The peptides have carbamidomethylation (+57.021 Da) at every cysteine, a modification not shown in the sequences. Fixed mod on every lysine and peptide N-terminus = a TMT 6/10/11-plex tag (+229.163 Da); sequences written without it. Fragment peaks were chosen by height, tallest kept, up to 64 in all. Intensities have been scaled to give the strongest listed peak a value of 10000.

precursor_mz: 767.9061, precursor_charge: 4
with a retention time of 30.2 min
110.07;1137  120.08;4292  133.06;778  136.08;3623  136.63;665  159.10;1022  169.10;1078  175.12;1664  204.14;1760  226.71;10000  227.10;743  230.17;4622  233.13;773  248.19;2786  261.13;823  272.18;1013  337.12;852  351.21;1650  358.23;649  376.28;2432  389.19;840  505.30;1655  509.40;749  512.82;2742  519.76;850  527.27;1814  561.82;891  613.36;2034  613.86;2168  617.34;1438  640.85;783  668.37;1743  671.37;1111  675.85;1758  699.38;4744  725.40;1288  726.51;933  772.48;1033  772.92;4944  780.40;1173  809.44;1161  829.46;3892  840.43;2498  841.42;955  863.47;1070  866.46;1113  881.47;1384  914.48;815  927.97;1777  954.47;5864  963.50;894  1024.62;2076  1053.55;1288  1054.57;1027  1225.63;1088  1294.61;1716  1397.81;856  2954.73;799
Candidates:
#1 QFYGDNVGDSVLFGDSNPSNPKPR 0.99
Modified residues: only the fixed ones; Formula: C130[13C]8H208N34[15N]2O43; Calculated mass: 3067.5405 Da; Error: +17.8 ppm; Matched intensity: 53%; Bonds covered: 15 of 23; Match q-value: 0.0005; Neutral mass: 3067.595 Da; Termini: one end was not made by the enzyme; Order taken from the database: G8-V11, G14-D15, S16-N17, P18-N20, P21-K22
Ion assignments: 954.47 is b6, 772.92 is y12++, 699.38 is y11++, 230.17 is tag ion, 120.08 is Imm-F, 829.46 is y13++, 136.08 is Imm-Y, 512.82 is y7++, 840.43 is b5, 613.86 is y9++ isotope, 1024.62 is y7, 613.36 is y9++, 668.37 is b3, 1294.61 is b10-H2O, 175.12 is y1, 505.30 is b2, 725.40 is b4, 1053.55 is b7, 272.18 is y2, 841.42 is b5 isotope, 726.51 is y4, 358.23 is b1

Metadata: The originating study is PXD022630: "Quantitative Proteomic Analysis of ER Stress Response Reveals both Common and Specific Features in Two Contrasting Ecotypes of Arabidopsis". Sample source (organism): Arabidopsis thaliana. Sample details: material: whole seedlings. The digest was prepared with trypsin. Mass spectrometer Q Exactive, fragmentation HCD.